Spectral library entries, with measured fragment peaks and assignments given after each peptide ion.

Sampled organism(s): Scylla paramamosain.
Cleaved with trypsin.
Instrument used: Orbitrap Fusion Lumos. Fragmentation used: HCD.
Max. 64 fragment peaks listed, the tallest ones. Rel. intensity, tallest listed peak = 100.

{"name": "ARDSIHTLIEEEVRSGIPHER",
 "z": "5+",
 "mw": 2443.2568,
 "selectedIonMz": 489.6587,
 "masses": [101.060,102.055,109.065,110.071,115.076,115.087,116.071,120.081,123.081,125.060,127.087,129.102,136.076,137.096,139.076,151.075,158.092,166.061,169.086,175.087,175.119,178.304,181.086,187.144,199.181,211.119,215.139,235.119,239.114,262.151,304.162,326.680,340.677,343.173,368.199,369.187,382.197,391.201,402.210,409.186,418.995,419.996,424.740,430.205,437.145,437.181,438.738,441.221,485.319,515.293,521.246,538.273,543.289,616.378,652.353,680.347,719.357,743.402,753.439,775.901,795.410,872.448,900.443,985.531],
 "heights": [6,9,10,100,8,6,9,41,18,6,7,11,8,7,9,6,8,6,19,7,51,34,7,20,6,10,11,16,5,6,13,18,16,9,8,7,17,10,10,6,6,28,24,23,6,6,6,24,6,37,6,24,36,6,6,6,6,6,10,6,6,10,9,9],
 "label": ["","E immonium","","H immonium","","","","","","","","","","","","","y(1)-NH3","","","","y(1)","","","internal-TL-CO","","b(2)-NH3","internal-TL","internal-PH","internal-HT","","y(2)","","b(6) 2+","b(3)","","","b(7)-H2O 2+","b(7) 2+","a(4)","","","","","b(4)","","","b(8)-H2O 2+","y(3)","","a(5)","y(4)-NH3","y(4)","b(5)","","a(6)","b(6)","y(12) 2+","","","y(13) 2+","y(7)","","",""]}
Certainty: secure, 99%